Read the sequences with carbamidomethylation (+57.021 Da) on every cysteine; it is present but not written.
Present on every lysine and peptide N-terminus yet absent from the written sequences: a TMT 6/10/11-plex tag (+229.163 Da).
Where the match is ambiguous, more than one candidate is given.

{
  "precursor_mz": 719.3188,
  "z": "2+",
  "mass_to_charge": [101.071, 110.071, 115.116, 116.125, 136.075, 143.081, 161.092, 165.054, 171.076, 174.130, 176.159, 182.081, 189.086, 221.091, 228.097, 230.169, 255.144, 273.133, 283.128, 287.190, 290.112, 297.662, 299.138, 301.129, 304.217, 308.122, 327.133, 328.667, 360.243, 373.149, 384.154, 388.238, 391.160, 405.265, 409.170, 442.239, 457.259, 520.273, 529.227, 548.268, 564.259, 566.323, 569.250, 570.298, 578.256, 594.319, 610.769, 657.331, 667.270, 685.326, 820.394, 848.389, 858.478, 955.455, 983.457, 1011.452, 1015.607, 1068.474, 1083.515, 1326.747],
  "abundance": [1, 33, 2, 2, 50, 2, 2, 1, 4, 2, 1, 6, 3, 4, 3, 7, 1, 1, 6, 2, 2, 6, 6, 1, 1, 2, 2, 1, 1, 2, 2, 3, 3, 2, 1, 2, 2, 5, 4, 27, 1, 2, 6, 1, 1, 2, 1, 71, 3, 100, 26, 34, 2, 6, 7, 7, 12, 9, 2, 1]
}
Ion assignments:
182.081: y1+ +Y
283.128: y2+ +T
287.190: b1+ +G
388.238: b2+ +T
548.268: b3+ +C
685.326: b4+ +H
848.389: b5+ +Y
1011.452: b6+ +Y
1068.474: b7+ +G
578.256: b8++ +S
409.170: y4-H2O+
569.250: b8-H2O++
360.243: a2+
520.273: a3+
657.331: a4+
820.394: a5+
983.457: a6+
161.092: internal-ST-CO
171.076: internal-ST-H2O
189.086: internal-ST
221.091: internal-YG
273.133: internal-HY-CO
290.112: internal-YGS-H2O
299.138: internal-YY-CO
301.129: internal-HY
308.122: internal-YGS
327.133: internal-YY
384.154: internal-YYG
110.071: H immonium
136.075: Y immonium
230.169: intact tag
Possible sequences: {"GTCHYYGSTY": "99%"}
PTMs: only the fixed ones
Elemental formula: C61[13C]4H89N14[15N]O20S
Calculated mass: 1436.6234 Da
Precursor error: -0.2 ppm
Measured neutral mass: 1436.623 Da
Specificity: one end was not made by the enzyme
Residues the ladder does not order: none

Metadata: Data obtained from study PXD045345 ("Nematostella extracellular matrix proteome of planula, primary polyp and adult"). This one is from Nematostella vectensis. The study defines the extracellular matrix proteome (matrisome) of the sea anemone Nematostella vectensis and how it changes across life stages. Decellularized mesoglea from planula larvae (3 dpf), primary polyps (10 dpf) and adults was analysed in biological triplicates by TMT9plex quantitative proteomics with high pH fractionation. Recorded for this sample: material: decellularized mesoglea (extracellular matrix). The protein sample was treated with trypsin for digestion. Mass spectrometer used: Q Exactive.